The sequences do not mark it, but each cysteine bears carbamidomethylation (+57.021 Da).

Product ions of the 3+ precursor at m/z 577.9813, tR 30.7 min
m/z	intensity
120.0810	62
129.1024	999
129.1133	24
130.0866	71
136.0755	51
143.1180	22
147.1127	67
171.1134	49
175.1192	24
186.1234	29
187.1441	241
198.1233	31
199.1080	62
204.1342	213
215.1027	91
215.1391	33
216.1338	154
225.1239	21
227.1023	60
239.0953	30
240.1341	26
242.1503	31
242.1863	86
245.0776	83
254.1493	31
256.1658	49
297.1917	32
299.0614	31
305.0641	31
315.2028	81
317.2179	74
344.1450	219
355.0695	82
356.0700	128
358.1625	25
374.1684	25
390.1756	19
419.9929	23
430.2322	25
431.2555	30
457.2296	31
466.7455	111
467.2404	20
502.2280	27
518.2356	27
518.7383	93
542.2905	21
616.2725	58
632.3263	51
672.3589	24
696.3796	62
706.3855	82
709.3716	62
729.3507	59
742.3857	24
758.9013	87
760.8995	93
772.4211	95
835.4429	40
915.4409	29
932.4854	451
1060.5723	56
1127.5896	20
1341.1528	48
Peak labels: 147.1127 -> y1 +K, 204.1342 -> y2 +G, 317.2179 -> y3 +I, 431.2555 -> y4 +N, 706.3855 -> y6 +FQ, 835.4429 -> y7 +E, 932.4854 -> y8 +P, 466.7455 -> y8 2+, 1060.5723 -> y9 +K, 709.3716 -> y12 2+ +DEL, 758.9013 -> y13 2+ +V, 216.1338 -> b2 +SK, 315.2028 -> b3 +V, 430.2322 -> b4 +D, 672.3589 -> b6 +EL, 129.1024 -> y1-H2O, 130.0866 -> y1-NH3, 186.1234 -> y2-H2O, 542.2905 -> y5-NH3, 915.4409 -> y8-NH3, 198.1233 -> b2-H2O, 199.1080 -> b2-NH3, 297.1917 -> b3-H2O, 344.1450 -> int VDE, 358.1625 -> int DEL, 374.1684 -> int PEF, 390.1756 -> int FQN, 457.2296 -> int VDEL, 502.2280 -> int PEFQ, 616.2725 -> int PEFQN, 120.0810 -> Imm-F
Candidates, best first: {"SKVDELKPEFQNIGK": "99%"}
Formula: C77H126N20O25 | Monoisotopic mass: 1730.9203 Da | Bond coverage: 11 of 14 | Source protein: Guanine nucleotide-binding protein subunit beta-like protein (SMACR_07639, A0A8S9A073) | Stretches of unproven order: S1-K2, E5-L6, F10-Q11

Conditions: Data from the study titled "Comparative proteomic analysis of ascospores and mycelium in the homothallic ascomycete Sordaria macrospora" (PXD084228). Source organism: Sordaria macrospora. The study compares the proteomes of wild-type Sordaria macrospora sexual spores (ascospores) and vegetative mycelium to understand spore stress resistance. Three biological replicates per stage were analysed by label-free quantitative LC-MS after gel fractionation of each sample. Conditions of this sample: genotype: wild type; medium: SWG medium. The enzyme used for digestion was trypsin. Data were collected with HCD fragmentation on Q Exactive HF.